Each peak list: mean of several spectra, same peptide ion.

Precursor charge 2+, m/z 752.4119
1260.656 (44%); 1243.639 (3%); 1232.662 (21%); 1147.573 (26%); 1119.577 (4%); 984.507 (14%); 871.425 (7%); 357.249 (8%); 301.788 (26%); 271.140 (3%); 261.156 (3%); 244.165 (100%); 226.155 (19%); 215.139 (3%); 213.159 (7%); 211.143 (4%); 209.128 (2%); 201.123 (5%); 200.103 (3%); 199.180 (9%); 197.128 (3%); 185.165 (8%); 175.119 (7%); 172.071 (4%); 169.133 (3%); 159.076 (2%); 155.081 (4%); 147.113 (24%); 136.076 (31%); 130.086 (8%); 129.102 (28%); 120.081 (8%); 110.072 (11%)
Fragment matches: y1 at 147.113, y2 at 244.165, y3 at 357.249, b2 at 172.071, b3 at 271.140, b8 at 871.425, b9 at 984.507, b10 at 1147.573, b11 at 1260.656, y1-H2O at 129.102, y1-NH3 at 130.086, y2-H2O at 226.155, b11-NH3 at 1243.639, a10 at 1119.577, a11 at 1232.662, internal LP at 211.143, imm. Y at 136.076
Ranked matches: {"NGVSDRLELYLPK": "99%"}
Chemical formula: C67H110N18O21
Calculated monoisotopic mass: 1502.8093 Da
Share of listed intensity explained: 77%
Backbone bonds with an ion: 7 of 12
Order not fixed by the main ion series: N1-G2, S4-E8

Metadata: The sample under study is from Escherichia coli. Fragmentation method: HCD.